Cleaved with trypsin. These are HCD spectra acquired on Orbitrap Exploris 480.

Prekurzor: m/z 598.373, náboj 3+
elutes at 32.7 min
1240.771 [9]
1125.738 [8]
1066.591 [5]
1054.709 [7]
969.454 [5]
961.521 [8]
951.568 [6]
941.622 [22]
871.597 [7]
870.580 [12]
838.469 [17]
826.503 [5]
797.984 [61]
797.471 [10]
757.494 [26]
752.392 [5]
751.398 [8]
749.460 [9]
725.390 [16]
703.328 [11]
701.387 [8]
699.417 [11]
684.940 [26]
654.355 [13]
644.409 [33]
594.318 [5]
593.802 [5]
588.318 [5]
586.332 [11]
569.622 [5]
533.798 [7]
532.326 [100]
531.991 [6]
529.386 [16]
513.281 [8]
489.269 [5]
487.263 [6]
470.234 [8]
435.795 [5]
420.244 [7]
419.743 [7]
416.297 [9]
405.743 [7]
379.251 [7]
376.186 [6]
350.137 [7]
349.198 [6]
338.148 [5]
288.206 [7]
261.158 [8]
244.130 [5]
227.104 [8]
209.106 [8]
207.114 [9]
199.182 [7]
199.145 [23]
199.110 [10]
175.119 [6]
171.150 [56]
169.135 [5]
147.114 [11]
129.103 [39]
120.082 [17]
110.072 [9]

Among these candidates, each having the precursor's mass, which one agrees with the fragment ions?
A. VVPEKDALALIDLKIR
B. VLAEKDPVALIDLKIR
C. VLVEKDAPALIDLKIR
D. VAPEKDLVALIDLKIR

A, VVPEKDALALIDLKIR.

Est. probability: 99%
Matched peaks: 171.15 is a2+, 175.12 is y1+, 199.11 is int. PE-CO, 199.15 is b2+, 227.10 is int. PE, 244.13 is int. KD, 288.21 is y2+, 379.25 is y6++, 416.30 is y3+, 435.80 is y7++, 529.39 is y4+, 532.33 is y14+++, 644.41 is y5+, 684.94 is y12++, 749.46 is y13++, 757.49 is y6+, 797.98 is y14++, 870.58 is y7+, 941.62 is y8+, 1054.71 is y9+, 1125.74 is y10+, 1240.77 is y11+
Probably co-isolated: AHEFAFPLKYVIDNK/3 at m/z 597.99, with 147.11 is y1+, 209.11 is b2+, 261.16 is y2+, 338.15 is b3+, 376.19 is y3+, 489.27 is y4+, 703.33 is b6+, 751.40 is y6+